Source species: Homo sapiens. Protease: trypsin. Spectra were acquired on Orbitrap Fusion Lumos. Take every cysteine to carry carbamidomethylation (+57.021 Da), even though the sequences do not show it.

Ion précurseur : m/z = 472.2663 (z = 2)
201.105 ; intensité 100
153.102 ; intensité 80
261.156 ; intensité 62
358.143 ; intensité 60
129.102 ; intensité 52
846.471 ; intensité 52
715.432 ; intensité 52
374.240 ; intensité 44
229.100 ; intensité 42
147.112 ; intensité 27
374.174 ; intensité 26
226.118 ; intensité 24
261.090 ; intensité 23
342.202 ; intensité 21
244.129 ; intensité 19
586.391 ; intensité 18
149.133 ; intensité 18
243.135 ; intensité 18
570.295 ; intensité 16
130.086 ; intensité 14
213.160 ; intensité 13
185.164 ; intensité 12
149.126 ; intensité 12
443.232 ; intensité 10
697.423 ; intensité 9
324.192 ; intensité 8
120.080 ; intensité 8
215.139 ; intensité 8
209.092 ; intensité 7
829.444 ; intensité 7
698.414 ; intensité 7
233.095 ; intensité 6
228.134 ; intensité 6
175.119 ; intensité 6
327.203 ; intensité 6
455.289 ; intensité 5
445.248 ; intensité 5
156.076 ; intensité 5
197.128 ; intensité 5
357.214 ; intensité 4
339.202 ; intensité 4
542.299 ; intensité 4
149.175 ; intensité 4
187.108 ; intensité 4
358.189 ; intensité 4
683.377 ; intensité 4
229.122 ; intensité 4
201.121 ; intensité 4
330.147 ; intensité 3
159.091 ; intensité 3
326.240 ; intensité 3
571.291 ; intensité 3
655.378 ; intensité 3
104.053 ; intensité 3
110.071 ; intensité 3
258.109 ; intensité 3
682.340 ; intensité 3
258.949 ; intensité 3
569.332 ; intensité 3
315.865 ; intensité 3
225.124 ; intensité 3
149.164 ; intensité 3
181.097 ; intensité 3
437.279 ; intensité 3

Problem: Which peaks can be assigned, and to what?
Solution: y1 at 147.11, y2 at 261.16, y3 at 374.24, y5 at 586.39, y6 at 715.43, y7 at 846.47, b2 at 229.10, b3 at 358.14, b5 at 570.30, b6 at 683.38, y1-H2O at 129.10, y1-NH3 at 130.09, y2-NH3 at 244.13, y3-NH3 at 357.21, y6-H2O at 697.42, y6-NH3 at 698.41, y7-NH3 at 829.44, a2 at 201.11, a3 at 330.15, a5 at 542.30, int. IV-CO at 185.16, int. IV at 213.16, int. EI-CO at 215.14, int. EI-H2O at 225.12, int. LN at 228.13, int. ME-CO at 233.10, int. EI at 243.14, int. ME at 261.09, int. EIV-H2O at 324.19, int. VLN at 327.20, int. EIV at 342.20, int. MEI at 374.17, int. EIVL at 455.29, imm(M) at 104.05

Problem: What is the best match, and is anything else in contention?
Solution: PMEIVLNK, probability 99%